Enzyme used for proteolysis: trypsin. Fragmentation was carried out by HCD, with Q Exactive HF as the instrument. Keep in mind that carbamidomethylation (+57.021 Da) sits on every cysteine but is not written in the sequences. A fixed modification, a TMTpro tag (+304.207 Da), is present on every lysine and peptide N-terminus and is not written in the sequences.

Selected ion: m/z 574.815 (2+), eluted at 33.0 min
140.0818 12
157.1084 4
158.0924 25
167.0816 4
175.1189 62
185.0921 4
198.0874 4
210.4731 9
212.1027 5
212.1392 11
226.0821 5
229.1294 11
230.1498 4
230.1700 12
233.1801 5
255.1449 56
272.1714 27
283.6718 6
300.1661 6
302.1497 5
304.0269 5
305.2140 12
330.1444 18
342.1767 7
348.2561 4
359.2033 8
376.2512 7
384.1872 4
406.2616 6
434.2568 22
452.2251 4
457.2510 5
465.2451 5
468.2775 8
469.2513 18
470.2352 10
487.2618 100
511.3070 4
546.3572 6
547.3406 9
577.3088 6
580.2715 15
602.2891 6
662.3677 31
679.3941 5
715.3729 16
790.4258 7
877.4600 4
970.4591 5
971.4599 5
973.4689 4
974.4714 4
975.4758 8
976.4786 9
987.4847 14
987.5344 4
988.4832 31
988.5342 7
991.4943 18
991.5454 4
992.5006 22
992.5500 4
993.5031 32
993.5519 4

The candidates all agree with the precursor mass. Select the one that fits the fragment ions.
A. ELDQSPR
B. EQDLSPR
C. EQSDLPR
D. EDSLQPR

ELDQSPR, listed as A.

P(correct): 99%
Fragment assignments:
y4 487.2618
y1 175.1189
y2-NH3 255.1449
b3 662.3677
y2 272.1714
y1-NH3 158.0924
b1 434.2568
y4-H2O 469.2513
y6 715.3729
cleaved tag 305.2140
y4-NH3 470.2352
b2 547.3406
y3 359.2033
b4 790.4258
y3-NH3 342.1767
a1 406.2616
y5 602.2891
int. SP 185.0921
y1-H2O 157.1084
b5 877.4600
int. SP-H2O 167.0816